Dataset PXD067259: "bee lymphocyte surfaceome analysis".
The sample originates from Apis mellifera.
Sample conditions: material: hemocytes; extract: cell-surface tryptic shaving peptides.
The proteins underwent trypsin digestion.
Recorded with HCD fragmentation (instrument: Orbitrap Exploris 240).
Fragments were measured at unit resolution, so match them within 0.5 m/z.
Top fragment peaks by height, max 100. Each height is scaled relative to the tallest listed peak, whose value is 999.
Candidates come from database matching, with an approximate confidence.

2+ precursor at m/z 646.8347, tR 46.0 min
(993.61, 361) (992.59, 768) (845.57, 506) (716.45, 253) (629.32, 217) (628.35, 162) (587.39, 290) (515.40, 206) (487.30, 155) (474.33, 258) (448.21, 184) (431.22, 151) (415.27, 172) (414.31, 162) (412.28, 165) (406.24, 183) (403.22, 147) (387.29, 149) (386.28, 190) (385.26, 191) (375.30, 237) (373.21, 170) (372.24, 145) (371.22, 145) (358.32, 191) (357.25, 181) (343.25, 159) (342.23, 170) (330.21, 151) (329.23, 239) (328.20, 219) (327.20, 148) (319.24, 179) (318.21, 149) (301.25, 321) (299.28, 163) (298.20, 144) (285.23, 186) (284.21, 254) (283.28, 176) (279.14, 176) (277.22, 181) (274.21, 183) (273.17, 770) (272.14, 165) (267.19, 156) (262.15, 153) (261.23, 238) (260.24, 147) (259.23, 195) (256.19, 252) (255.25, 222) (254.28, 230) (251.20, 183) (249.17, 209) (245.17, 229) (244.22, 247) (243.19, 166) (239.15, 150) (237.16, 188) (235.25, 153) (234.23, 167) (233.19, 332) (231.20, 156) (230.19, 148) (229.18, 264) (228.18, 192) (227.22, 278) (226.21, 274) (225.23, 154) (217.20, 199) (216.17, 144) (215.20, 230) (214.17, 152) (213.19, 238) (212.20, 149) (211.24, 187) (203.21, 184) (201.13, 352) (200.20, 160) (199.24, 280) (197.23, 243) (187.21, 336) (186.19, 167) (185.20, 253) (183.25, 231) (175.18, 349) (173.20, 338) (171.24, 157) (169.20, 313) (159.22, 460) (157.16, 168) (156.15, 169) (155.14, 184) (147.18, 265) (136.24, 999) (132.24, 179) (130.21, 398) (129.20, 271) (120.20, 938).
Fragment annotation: 175.18 -> y1; 375.30 -> y3; 474.33 -> y4; 587.39 -> y5; 716.45 -> y6; 845.57 -> y7; 992.59 -> y8; 301.25 -> b2; 448.21 -> b3; 357.25 -> y3-H2O; 284.21 -> b2-NH3; 431.22 -> b3-NH3; 273.17 -> a2; 120.20 -> immonium F; 159.22 -> immonium W; 993.61 -> y8 isotope
Sequence: NWFEEIVVTR
Conf.: almost certain, 99%
Matched intensity: 26% | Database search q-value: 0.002 | Order taken from the database: N1-W2, V8-T9